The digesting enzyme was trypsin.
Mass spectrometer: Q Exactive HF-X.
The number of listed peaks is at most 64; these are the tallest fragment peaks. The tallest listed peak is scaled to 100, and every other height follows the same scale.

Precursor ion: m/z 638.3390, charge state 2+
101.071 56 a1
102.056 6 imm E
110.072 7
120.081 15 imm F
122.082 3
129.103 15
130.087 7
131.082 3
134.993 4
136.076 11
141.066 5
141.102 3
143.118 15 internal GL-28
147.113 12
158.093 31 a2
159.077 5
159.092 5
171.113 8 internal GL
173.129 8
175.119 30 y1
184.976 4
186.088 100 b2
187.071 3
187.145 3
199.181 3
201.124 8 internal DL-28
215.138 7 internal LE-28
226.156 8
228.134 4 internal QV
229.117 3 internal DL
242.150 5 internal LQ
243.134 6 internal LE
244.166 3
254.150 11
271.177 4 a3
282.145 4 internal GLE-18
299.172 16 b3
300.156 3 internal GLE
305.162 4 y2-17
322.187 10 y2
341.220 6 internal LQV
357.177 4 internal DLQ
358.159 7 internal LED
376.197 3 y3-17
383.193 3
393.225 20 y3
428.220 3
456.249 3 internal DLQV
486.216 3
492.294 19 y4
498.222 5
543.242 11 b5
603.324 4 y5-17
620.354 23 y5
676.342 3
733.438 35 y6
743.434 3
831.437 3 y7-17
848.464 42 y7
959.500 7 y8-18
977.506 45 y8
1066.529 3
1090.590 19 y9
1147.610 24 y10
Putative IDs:
- [+57.0215]-AGLEDLQVAFR - 85%
Chemical formula: C56H90N16O18; Monoisotopic mass: 1274.6619 Da; Precursor error: +1.2 ppm; Share of listed intensity explained: 81%; Cleavages seen: 10 of 10; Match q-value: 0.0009; Neutral mass: 1274.663 Da; Residues whose order the peaks leave open: none